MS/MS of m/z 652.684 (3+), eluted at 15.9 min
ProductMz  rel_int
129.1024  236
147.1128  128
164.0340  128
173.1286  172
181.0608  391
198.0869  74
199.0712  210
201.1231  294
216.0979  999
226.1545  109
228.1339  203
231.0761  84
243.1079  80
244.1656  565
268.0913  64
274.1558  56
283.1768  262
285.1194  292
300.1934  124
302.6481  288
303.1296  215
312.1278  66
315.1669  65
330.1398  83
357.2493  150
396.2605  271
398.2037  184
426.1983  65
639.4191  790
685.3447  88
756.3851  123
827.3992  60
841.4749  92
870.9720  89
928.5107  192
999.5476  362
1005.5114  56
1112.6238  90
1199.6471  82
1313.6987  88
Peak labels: 129.1024 = y1-H2O | 147.1128 = y1 | 173.1286 = internal SL-CO | 198.0869 = b2-H2O | 199.0712 = b2-NH3 | 201.1231 = internal SL | 216.0979 = b2 | 226.1545 = y2-H2O | 228.1339 = internal VQ | 243.1079 = internal QN | 244.1656 = y2 | 283.1768 = internal PGK | 285.1194 = b3-H2O | 300.1934 = internal SLV | 303.1296 = b3 | 312.1278 = internal QNS-H2O | 315.1669 = internal NSI | 330.1398 = internal QNS | 357.2493 = y3 | 396.2605 = internal PGKL | 398.2037 = b4-H2O | 639.4191 = y6 | 841.4749 = y8 | 870.9720 = y17^2 | 928.5107 = y9 | 999.5476 = y10 | 1112.6238 = y11 | 1313.6987 = y13
Proposed peptide: SQSLVQNSIASSDPGKLPK, probability 0.99
Modifications: none; Theoretical neutral mass: 1955.0324 Da; Bond coverage: 11 of 18; Protein's organism: Brachypodium distachyon

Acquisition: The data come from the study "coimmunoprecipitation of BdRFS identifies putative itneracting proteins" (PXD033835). Origin (species): Brachypodium distachyon. Experimental condition: material: leaf; health: healthy; extract: co-immunoprecipitation eluate, in-gel trypsin digest. Digestion protease: trypsin. The instrument was Q Exactive HF, and the fragmentation method was HCD.